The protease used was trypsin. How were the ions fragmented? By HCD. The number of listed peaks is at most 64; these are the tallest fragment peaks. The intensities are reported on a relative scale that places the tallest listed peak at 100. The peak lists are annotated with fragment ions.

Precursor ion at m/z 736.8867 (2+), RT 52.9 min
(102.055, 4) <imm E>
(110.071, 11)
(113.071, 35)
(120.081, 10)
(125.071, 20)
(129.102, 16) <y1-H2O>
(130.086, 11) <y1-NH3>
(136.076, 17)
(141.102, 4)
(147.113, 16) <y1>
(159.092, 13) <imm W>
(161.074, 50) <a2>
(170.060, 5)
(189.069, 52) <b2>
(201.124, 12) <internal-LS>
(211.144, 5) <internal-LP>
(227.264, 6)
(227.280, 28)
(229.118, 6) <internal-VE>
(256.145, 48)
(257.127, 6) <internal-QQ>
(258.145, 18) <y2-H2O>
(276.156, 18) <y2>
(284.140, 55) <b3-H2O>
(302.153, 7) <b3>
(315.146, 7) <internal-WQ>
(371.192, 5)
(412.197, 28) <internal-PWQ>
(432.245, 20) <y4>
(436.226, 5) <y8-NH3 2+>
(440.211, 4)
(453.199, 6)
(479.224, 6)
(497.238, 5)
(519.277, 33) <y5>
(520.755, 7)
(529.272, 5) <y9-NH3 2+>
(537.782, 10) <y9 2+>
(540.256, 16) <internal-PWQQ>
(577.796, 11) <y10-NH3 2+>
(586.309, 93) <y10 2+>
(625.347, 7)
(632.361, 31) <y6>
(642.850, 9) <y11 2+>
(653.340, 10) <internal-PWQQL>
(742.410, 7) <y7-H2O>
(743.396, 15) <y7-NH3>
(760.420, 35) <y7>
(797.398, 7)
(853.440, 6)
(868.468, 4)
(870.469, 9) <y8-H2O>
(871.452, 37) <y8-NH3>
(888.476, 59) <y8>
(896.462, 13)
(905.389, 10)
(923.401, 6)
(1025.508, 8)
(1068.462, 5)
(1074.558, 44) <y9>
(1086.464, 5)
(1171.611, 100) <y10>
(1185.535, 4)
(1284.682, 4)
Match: GMLPWQQLSGVEK (prob. 0.99)
Precursor error: +6.5 ppm
Intensity explained: 75%
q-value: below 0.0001
Neutral mass: 1471.759 Da
Order not fixed by the main ion series: G1-M2, G10-V11